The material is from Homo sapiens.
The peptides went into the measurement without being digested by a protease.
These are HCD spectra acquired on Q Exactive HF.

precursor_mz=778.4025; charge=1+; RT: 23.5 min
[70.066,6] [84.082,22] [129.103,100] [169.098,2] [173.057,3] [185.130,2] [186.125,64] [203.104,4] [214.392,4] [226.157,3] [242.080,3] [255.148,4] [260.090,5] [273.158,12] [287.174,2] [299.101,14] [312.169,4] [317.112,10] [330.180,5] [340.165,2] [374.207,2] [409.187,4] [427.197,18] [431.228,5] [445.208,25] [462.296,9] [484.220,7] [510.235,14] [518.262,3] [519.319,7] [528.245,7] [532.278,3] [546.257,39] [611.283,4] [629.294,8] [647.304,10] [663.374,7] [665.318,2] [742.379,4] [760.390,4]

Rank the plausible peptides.
DGSGKTTL, confident

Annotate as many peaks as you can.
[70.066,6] [?] [84.082,22] [K-NH3 immonium] [129.103,100] [?] [169.098,2] [?] [173.057,3] [b2] [185.130,2] [?] [186.125,64] [?] [203.104,4] [?] [214.392,4] [?] [226.157,3] [?] [242.080,3] [?] [255.148,4] [int. SGK-H2O] [260.090,5] [b3] [273.158,12] [int. SGK] [287.174,2] [int. GKT] [299.101,14] [b4-H2O] [312.169,4] [?] [317.112,10] [b4] [330.180,5] [int. GSGK] [340.165,2] [?] [374.207,2] [int. SGKT] [409.187,4] [?] [427.197,18] [b5-H2O] [431.228,5] [?] [445.208,25] [b5] [462.296,9] [y4] [484.220,7] [?] [510.235,14] [?] [518.262,3] [a6] [519.319,7] [y5] [528.245,7] [b6-H2O] [532.278,3] [?] [546.257,39] [b6] [611.283,4] [?] [629.294,8] [b7-H2O] [647.304,10] [b7] [663.374,7] [y7] [665.318,2] [?] [742.379,4] [?] [760.390,4] [parent-H2O]

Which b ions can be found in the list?
b2, b3, b4, b5, b6 and b7.

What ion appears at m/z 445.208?
m/z 445.208 represents b5, namely the first 5 residues (DGSGK), charge 1+.

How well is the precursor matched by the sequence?
From the calculated m/z, 778.3941, an error of +10.8 ppm follows.

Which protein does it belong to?
Cytoplasmic dynein 1 light intermediate chain 2 (DYNC1LI2, O43237), residues 63 to 70.